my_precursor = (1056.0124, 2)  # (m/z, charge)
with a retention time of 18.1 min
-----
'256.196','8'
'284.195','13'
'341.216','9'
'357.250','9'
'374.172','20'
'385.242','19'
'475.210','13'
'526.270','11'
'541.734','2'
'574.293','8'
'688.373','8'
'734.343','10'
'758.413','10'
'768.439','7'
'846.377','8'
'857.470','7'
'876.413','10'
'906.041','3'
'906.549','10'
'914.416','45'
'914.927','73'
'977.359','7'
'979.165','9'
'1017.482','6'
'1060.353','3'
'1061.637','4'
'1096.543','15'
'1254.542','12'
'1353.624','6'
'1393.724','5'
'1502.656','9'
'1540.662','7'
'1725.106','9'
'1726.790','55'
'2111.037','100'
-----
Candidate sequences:
1. (+57.02)-LITPEFVC(+57.02)GLDASDEFLK (prob. 35%)
Neutral mass: 2110.010 Da
Annotated peaks:
-----
'256.196','8' [a2]
'284.195','13' [b2]
'341.216','9' [n/a]
'357.250','9' [a3]
'374.172','20' [n/a]
'385.242','19' [b3]
'475.210','13' [n/a]
'526.270','11' [n/a]
'541.734','2' [n/a]
'574.293','8' [n/a]
'688.373','8' [n/a]
'734.343','10' [n/a]
'758.413','10' [n/a]
'768.439','7' [n/a]
'846.377','8' [n/a]
'857.470','7' [b7]
'876.413','10' [n/a]
'906.041','3' [n/a]
'906.549','10' [n/a]
'914.416','45' [y16^2+]
'914.927','73' [n/a]
'977.359','7' [n/a]
'979.165','9' [n/a]
'1017.482','6' [n/a]
'1060.353','3' [n/a]
'1061.637','4' [n/a]
'1096.543','15' [n/a]
'1254.542','12' [y11]
'1353.624','6' [y12]
'1393.724','5' [n/a]
'1502.656','9' [n/a]
'1540.662','7' [n/a]
'1725.106','9' [n/a]
'1726.790','55' [y15]
'2111.037','100' [n/a]
-----

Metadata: The origin of the sample is Mus musculus. Experimental condition: method: nanoLC-MS/MS, timsTOF Pro. Enzymatic digestion was performed using trypsin.